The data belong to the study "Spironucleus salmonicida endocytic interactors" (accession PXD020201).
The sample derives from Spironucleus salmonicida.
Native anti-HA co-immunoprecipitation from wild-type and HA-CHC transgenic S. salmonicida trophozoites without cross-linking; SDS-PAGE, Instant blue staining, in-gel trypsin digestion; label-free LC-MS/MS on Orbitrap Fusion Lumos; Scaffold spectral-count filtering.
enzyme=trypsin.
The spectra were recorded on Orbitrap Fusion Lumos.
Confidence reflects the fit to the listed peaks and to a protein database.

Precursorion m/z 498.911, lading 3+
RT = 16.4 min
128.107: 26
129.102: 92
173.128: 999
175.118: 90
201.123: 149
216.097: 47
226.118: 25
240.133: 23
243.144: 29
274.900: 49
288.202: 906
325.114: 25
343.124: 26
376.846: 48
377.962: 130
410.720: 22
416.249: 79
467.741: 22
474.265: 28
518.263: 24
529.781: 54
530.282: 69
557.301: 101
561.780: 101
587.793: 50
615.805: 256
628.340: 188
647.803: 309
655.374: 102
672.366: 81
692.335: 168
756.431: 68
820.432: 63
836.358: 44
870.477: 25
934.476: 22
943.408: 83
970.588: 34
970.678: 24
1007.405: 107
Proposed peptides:
1. SLGDSTNKAM(+15.99)ADIR, probability 99%
Modifications: oxidation on M10
Molecular formula: C59H103N19O24S
Intensity explained: 79%
Bond coverage: 9 of 13
Protein: Uncharacterized protein (SS50377_10528, V6M798)
Species: Spironucleus salmonicida
Order taken from the database: S1-L2, G3-D4, A9-M10, A11-D12
Matched peaks:
128.107: 26 n/a
129.102: 92 n/a
173.128: 999 a2
175.118: 90 y1
201.123: 149 b2
216.097: 47 internal TN
226.118: 25 n/a
240.133: 23 b3-H2O
243.144: 29 internal NK
274.900: 49 n/a
288.202: 906 y2
325.114: 25 n/a
343.124: 26 n/a
376.846: 48 n/a
377.962: 130 n/a
410.720: 22 y7^2
416.249: 79 n/a
467.741: 22 y8^2
474.265: 28 y4
518.263: 24 y9^2
529.781: 54 y10-CH4SO^2
530.282: 69 y10-CH4SO^2+i
557.301: 101 y5-CH4SO
561.780: 101 y10^2
587.793: 50 n/a
615.805: 256 y12-CH4SO^2
628.340: 188 y6-CH4SO
647.803: 309 y12^2
655.374: 102 n/a
672.366: 81 n/a
692.335: 168 y6
756.431: 68 y7-CH4SO
820.432: 63 y7
836.358: 44 n/a
870.477: 25 y8-CH4SO
934.476: 22 y8
943.408: 83 n/a
970.588: 34 n/a
970.678: 24 n/a
1007.405: 107 n/a